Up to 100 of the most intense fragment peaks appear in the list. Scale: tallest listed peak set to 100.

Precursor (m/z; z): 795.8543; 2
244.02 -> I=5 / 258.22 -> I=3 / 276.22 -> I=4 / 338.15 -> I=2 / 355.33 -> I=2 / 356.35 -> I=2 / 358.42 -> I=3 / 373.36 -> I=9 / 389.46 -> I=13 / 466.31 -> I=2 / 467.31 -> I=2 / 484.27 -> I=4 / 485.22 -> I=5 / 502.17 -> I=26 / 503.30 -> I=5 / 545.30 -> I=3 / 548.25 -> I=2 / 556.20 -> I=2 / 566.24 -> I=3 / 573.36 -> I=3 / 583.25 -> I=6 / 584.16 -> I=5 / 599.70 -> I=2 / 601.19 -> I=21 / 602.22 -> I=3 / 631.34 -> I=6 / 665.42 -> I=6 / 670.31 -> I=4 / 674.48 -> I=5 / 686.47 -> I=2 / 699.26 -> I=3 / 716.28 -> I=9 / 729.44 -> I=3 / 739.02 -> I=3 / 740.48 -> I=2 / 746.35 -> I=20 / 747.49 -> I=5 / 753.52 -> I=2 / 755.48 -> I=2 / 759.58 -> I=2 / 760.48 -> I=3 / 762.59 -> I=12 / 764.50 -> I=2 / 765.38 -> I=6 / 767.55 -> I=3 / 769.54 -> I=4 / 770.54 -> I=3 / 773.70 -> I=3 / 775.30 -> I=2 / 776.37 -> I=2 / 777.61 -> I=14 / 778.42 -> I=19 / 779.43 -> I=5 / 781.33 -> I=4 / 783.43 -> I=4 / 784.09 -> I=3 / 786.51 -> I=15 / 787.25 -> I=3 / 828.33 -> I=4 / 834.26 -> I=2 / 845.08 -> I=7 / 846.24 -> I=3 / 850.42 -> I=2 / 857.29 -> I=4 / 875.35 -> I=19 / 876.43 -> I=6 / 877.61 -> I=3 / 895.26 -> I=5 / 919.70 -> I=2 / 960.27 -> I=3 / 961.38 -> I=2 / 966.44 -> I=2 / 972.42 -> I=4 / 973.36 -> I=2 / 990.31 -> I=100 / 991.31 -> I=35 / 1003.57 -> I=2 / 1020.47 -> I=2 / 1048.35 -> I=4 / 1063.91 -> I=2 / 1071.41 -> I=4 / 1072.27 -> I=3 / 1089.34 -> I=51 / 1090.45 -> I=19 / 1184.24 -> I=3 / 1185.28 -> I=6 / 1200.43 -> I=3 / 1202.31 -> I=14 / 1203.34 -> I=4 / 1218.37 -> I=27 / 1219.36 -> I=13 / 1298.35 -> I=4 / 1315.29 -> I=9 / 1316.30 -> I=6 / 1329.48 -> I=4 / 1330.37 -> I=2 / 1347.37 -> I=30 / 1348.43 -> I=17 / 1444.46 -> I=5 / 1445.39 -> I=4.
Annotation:
990.31 y8
1089.34 y9
991.31 y8 isotope
1347.37 y11
1218.37 y10
502.17 y4 or b4
601.19 b5
746.35 y6
875.35 y7
1090.45 y9 isotope
1348.43 y11 isotope
786.51 p-H2O++
1202.31 b10
1219.36 y10 isotope
373.36 y6++ or b3
716.28 b6
1315.29 b11
845.08 b7
583.25 b5-H2O
876.43 y7 isotope
1316.30 b11 isotope
631.34 y5
1185.28 b10-NH3
747.49 y6 isotope
1444.46 b12
244.02 b2
857.29 y7-H2O
276.22 y2
1298.35 b11-NH3
1203.34 b10 isotope
1329.48 y11-H2O
1445.39 b12 isotope
972.42 y8-H2O
960.27 b8
846.24 b7 isotope
1200.43 y10-H2O
602.22 b5 isotope
699.26 b6-NH3
961.38 b8 isotope
Candidates:
1) NEEEVDEDEIIEK (very high)
PTMs: none | Explained intensity: 70% | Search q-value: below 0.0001 | Protein match: Drebrin-like protein (BEMITA_LOCUS14148, A0A9P0FAY7) | Residues: 119-131 | Taxon: Bemisia tabaci | Precursor neutral mass: 1589.694 Da

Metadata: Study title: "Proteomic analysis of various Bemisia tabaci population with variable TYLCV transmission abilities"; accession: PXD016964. Organism of origin: Bemisia tabaci. The sample: material: whole adult insects; medium: cotton seedlings. Digestion enzyme: trypsin. Instrument of acquisition: LTQ Orbitrap Velos. The fragment scans are low resolution (about ±0.5 m/z).